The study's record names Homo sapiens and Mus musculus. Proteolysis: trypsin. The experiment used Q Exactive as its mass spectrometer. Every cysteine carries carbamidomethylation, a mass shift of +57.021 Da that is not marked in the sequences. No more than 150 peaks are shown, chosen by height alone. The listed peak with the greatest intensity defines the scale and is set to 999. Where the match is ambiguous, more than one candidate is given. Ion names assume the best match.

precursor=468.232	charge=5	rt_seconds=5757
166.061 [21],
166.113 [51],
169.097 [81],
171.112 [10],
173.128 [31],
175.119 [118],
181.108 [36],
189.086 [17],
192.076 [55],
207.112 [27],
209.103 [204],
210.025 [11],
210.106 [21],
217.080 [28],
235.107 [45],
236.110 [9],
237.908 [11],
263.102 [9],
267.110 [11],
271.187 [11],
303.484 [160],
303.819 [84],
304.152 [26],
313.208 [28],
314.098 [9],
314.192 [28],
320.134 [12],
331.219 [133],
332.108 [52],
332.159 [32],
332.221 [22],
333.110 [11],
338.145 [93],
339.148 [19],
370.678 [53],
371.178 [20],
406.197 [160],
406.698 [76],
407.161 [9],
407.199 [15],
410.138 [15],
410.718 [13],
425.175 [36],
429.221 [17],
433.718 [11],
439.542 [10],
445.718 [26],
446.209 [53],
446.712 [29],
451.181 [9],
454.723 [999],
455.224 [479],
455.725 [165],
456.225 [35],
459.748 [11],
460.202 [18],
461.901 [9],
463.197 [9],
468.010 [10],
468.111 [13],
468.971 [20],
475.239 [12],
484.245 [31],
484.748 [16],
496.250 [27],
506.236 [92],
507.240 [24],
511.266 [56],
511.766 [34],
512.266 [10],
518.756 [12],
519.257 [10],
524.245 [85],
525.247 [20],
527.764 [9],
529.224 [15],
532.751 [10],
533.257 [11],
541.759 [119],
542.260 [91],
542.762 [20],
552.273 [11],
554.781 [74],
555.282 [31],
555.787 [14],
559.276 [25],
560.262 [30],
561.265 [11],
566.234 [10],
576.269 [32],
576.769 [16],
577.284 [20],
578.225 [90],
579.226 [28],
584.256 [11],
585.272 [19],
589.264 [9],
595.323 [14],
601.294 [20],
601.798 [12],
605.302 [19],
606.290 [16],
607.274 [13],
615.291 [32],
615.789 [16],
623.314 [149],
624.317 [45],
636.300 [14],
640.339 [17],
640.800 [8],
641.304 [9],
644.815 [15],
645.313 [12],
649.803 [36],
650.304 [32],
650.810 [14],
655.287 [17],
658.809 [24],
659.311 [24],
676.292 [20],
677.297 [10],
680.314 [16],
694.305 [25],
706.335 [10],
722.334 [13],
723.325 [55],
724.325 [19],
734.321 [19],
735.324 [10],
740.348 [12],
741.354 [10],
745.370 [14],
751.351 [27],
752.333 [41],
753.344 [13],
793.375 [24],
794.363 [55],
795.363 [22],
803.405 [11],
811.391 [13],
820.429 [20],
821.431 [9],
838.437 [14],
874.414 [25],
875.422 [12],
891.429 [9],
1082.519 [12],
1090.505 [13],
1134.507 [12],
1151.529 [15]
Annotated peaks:
| m/z | ion |
|---|---|
| 175.119 | y1 |
| 331.219 | y2 |
| 166.113 | y2^2 |
| 577.284 | y4 |
| 740.348 | y5 |
| 370.678 | y5^2 |
| 811.391 | y6 |
| 406.197 | y6^2 |
| 454.723 | y7^2 |
| 303.484 | y7^3 |
| 511.266 | y8^2 |
| 554.781 | y9^2 |
| 605.302 | y15^3 |
| 209.103 | b2 |
| 338.145 | b3 |
| 425.175 | b4 |
| 524.245 | b5 |
| 623.314 | b6 |
| 838.437 | b8 |
| 484.245 | b9^2 |
| 1082.519 | b10 |
| 541.759 | b10^2 |
| 615.291 | b11^2 |
| 658.809 | b12^2 |
| 439.542 | b12^3 |
| 313.208 | y2-18 |
| 314.192 | y2-17 |
| 429.221 | y3-17 |
| 559.276 | y4-18 |
| 560.262 | y4-17 |
| 722.334 | y5-18 |
| 723.325 | y5-17 |
| 793.375 | y6-18 |
| 794.363 | y6-17 |
| 445.718 | y7-18^2 |
| 446.209 | y7-17^2 |
| 320.134 | b3-18 |
| 506.236 | b5-18 |
| 820.429 | b8-18 |
| 410.718 | b8-18^2 |
| 475.239 | b9-18^2 |
| 532.751 | b10-18^2 |
| 606.290 | b11-18^2 |
| 649.803 | b12-18^2 |
| 181.108 | a2 |
| 496.250 | a5 |
| 595.323 | a6 |
| 169.097 | PA internal |
| 189.086 | ES-28 internal |
| 207.112 | FS-28 internal |
| 217.080 | ES internal |
| 235.107 | FS internal |
| 263.102 | DF internal |
| 267.110 | HE internal |
| 314.098 | SED-18 internal |
| 332.108 | SED internal |
| 332.159 | PAY internal |
| 410.138 | YMD internal |
| 460.202 | KSED internal |
| 463.197 | PAYM internal |
| 566.234 | YMDR internal |
| 578.225 | PAYMD internal |
| 210.106 | b2 M+1 |
| 236.110 | FS internal M+1 |
| 303.819 | y7^3 M+1 |
| 304.152 | y7^3 M+2 |
| 332.221 | y2 M+1 |
| 333.110 | SED internal M+1 |
| 339.148 | b3 M+1 |
| 371.178 | y5^2 M+1 |
| 406.698 | y6^2 M+1 |
| 407.199 | y6^2 M+2 |
| 446.712 | y7-17^2 M+1 |
| 455.224 | y7^2 M+1 |
| 455.725 | y7^2 M+2 |
| 456.225 | y7^2 M+3 |
| 484.748 | b9^2 M+1 |
| 507.240 | b5-18 M+1 |
| 511.766 | y8^2 M+1 |
| 512.266 | y8^2 M+2 |
| 525.247 | b5 M+1 |
| 533.257 | b10-18^2 M+1 |
| 542.260 | b10^2 M+1 |
| 542.762 | b10^2 M+2 |
| 555.282 | y9^2 M+1 |
| 555.787 | y9^2 M+2 |
| 561.265 | y4-17 M+1 |
| 579.226 | PAYMD internal M+1 |
| 615.789 | b11^2 M+1 |
| 624.317 | b6 M+1 |
| 650.304 | b12-18^2 M+1 |
| 650.810 | b12-18^2 M+2 |
| 659.311 | b12^2 M+1 |
| 724.325 | y5-17 M+1 |
| 741.354 | y5 M+1 |
| 795.363 | y6-17 M+1 |
| 821.431 | b8-18 M+1 |
What it could be:
  AHESVVKSEDFSLPAYMDRR (confidence 0.99)
Molecular formula: C101H157N29O33S; Explained intensity: 86%; Order not fixed by the main ion series: A1-H2, K7-S8, M17-D18